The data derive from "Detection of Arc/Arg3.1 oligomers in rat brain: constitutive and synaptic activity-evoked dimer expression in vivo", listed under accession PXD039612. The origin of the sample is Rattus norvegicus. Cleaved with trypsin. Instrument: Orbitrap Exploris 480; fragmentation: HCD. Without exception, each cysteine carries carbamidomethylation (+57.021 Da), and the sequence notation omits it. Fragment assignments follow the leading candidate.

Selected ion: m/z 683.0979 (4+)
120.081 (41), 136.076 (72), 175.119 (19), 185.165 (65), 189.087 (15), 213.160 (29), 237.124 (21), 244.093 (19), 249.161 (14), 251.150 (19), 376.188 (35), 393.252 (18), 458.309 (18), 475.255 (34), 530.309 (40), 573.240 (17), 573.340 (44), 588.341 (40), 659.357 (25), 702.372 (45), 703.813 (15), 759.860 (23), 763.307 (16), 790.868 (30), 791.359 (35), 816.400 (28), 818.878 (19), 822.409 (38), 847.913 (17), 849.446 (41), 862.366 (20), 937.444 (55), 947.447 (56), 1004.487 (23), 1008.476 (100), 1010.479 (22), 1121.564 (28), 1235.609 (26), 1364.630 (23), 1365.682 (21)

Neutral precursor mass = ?
2728.362 Da; that is (m/z − 1.00728) times 4.

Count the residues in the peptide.
It contains 23 residues.

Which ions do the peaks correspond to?
393.252 (y3), 530.309 (y4), 659.357 (y5), 822.409 (y6), 937.444 (y7), 1008.476 (y8), 1121.564 (y9), 1235.609 (y10), 790.868 (y13^2+), 213.160 (b2), 475.255 (b4), 588.341 (b5), 185.165 (a2), 244.093 (int. EN), 376.188 (int. FDI), 120.081 (F immonium), 136.076 (Y immonium)

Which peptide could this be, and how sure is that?
IVFDILATYLSEENLADYEHFVK (confident, 99%)

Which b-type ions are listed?
b2, b4 and b5.

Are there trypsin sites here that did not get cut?
Zero missed sites.

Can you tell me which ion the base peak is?
For m/z 1008.476, the assignment is y8: the last 8 residues (ADYEHFVK), charge 1+.